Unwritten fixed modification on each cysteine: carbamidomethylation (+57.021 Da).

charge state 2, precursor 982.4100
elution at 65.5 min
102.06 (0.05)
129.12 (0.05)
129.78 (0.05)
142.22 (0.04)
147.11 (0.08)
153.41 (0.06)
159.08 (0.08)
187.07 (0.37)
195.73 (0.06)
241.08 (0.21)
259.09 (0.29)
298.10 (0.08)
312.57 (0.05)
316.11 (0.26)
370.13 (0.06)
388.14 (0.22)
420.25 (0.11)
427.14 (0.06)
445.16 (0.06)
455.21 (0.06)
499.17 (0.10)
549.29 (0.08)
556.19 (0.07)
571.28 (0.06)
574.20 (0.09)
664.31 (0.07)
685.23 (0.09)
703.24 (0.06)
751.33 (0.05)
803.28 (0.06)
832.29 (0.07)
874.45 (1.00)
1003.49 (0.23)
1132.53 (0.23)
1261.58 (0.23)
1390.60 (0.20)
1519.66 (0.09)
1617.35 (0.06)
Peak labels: y1 at 147.11, y4 at 420.25, y5 at 549.29, y6 at 664.31, y8 at 874.45, y9 at 1003.49, y10 at 1132.53, y11 at 1261.58, y13 at 1519.66, b2 at 187.07, b3 at 316.11, b4 at 445.16, b5 at 574.20, b6 at 703.24, b7 at 832.29, y13-H2O^2+ at 751.33, b3-H2O at 298.10, b4-H2O at 427.14, b5-H2O at 556.19, b6-H2O at 685.23, a2 at 159.08, int EE-H2O at 241.08, int EE at 259.09, int EEE-H2O at 370.13, int EEE at 388.14, int EPLD at 455.21, immonium E at 102.06
Matches: {"GEEEEEEEEPLDESSVK": 0.99}
Formula: C79H122N18O40 | Calculated mass: 1962.8066 Da | Mass error: -0.6 ppm | Explained intensity: 85% | Source protein: Beta-catenin-like protein 1 (CTNNBL1, Q8WYA6) | Protein's organism: Homo sapiens | Precursor neutral mass: 1962.805 Da | Stretches of unproven order: G1-E2, P10-L11, S14-V16

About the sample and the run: The biological source of the sample is Homo sapiens. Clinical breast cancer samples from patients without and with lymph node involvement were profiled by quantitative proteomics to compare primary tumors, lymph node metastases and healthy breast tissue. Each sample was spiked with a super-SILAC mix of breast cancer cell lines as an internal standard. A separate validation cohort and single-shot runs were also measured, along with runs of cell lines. Fragment ions were generated by HCD.